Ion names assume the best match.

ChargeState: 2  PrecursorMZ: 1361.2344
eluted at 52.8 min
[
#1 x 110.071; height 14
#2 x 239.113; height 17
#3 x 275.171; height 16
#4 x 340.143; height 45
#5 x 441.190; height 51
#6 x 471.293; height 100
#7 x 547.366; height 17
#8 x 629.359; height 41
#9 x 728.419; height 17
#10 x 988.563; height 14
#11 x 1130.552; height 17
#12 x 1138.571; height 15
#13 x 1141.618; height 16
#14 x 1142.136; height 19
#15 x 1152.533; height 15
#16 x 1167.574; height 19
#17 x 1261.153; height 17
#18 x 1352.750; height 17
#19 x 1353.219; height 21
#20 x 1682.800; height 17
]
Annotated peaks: 275.171: y2 +QK | 471.293: y4 +PV | 629.359: y6 +GT | 728.419: y7 +V | 988.563: y9 +IF | 340.143: b3 +AMH | 441.190: b4 +T | 239.113: int HT | 110.071: imm H
Putative peptide: AMHTPKPSVGEEKDIIIFVGTPVQK, 90%
Calculated mass: 2720.4571 Da
Mass error: -1.1 ppm
Share of listed intensity explained: 62%
Precursor neutral mass: 2720.454 Da
Order taken from the database: A1-H3, P5-I16, I17-F18, G20-T21, P22-V23, Q24-K25

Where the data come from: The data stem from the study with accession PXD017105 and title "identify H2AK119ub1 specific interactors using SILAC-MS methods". The material is from Homo sapiens. Experimental condition: strain: HEK293T; material: nuclear extract pull-down; extract: mononucleosome pull-down, in-gel digest; bait: H2AK119ub1 mononucleosome and unmodified H2A mononucleosome mixed. Protease: trypsin. Recorded with HCD fragmentation (instrument: Q Exactive).